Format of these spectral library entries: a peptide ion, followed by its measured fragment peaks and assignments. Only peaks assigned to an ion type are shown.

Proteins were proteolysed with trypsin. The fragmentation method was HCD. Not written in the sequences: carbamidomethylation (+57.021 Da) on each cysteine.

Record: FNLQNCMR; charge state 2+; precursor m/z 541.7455
101.071 7 imm Q
120.081 100 imm F
175.119 15 y1
234.124 4 a2
245.093 9 b2-NH3
262.118 23 b2
306.159 3 y2
358.178 4 b3-NH3
375.203 4 b3
466.189 5 y3
580.232 25 y4
691.265 7 y5-NH3
708.291 25 y5
821.376 30 y6
918.400 3 y7-NH3
935.414 9 y7
Assignment confidence: 0.99

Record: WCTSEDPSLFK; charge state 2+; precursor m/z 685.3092
102.055 14 imm E
120.081 64 imm F
129.102 44 y1-H2O
130.086 15 y1-NH3
133.043 12 imm C(cam)
147.113 48 y1
159.091 98 imm W
294.181 25 y2
319.121 22 a2
347.115 18 b2
591.352 100 y5
706.374 13 y6
818.405 10 y7-NH3
835.417 16 y7
922.458 34 y8
1023.499 69 y9
1183.541 37 y10
Assignment confidence: 0.99